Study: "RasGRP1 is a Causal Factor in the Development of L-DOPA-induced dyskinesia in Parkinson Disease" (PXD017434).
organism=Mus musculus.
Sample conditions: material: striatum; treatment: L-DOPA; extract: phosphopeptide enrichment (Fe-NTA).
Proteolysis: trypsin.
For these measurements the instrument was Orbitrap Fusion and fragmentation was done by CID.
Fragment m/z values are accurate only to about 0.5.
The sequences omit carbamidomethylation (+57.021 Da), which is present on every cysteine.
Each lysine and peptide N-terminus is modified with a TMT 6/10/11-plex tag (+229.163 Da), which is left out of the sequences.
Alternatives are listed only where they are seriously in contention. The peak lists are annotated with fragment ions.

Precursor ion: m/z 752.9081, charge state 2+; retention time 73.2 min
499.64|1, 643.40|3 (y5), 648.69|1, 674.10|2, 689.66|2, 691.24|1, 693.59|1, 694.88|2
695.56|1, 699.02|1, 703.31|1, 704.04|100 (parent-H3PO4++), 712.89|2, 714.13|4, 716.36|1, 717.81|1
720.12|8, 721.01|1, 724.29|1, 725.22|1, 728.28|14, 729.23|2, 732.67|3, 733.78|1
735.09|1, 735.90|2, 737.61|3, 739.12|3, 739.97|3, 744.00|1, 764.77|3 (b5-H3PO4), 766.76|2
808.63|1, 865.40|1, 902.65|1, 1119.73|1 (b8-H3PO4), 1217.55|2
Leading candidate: LRPVS(+79.97)PEEIR - 90%
Calculated mass: 1503.8013 Da | Precursor mass error: +0.2 ppm | Intensity explained: 59% | Bonds covered: 1 of 9 | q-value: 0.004 | Neutral mass: 1503.802 Da | Order not fixed by the main ion series: L1-S5, P6-R10